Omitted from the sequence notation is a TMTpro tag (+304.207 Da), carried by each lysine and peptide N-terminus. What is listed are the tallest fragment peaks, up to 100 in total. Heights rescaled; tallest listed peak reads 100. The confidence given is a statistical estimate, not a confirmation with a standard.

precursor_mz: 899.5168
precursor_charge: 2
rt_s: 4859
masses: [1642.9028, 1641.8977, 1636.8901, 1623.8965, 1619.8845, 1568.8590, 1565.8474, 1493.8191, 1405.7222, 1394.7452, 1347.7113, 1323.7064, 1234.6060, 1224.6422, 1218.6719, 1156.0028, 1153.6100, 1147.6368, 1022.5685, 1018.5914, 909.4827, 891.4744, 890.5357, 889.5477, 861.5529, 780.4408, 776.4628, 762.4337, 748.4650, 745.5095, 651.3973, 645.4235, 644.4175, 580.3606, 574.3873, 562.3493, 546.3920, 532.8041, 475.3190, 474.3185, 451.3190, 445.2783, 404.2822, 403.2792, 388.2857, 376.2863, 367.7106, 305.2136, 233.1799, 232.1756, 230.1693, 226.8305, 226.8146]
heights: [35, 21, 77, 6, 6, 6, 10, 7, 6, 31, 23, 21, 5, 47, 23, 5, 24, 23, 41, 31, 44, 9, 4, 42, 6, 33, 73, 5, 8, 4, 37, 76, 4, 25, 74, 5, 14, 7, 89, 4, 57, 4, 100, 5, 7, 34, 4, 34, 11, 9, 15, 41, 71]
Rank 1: VAVAMIEEAEK (confident, 99%)
Mods: only the fixed ones
Elemental formula: C67[13C]14H138N14[15N]4O24S
Precursor mass error: -0.7 ppm
Matched intensity: 73%
From protein: Cystathionine beta-synthase (Bd3796, Q6MGX3)
Protein positions: 48-58
Precursor neutral mass: 1797.019 Da
Stretches of unproven order: none
Peak labels:
mz,ion
305.21,tag ion
376.29,a1
404.28,b1
451.32,y1
475.32,b2
546.39,a3
562.35,y2-H2O
574.39,b3
580.36,y2
645.42,b4
651.40,y3
748.47,a5
762.43,y4-H2O
776.46,b5
780.44,y4
861.55,a6
889.55,b6
891.47,y5-H2O
909.48,y5
1018.59,b7
1022.57,y6
1147.64,b8
1153.61,y7
1218.67,b9
1224.64,y8
1323.71,y9
1347.71,b10
1394.75,y10

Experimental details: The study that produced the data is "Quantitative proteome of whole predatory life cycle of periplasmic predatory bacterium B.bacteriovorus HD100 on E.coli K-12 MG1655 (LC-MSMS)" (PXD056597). Taxon: Bdellovibrio bacteriovorus HD100. Conditions of this sample: strain: HD100 and K-12 MG1655; material: cell pellet; genotype: wild type; medium: Ca/HEPES buffer. Cleavage enzyme: trypsin. Mass spectrometer used: Orbitrap Fusion Lumos.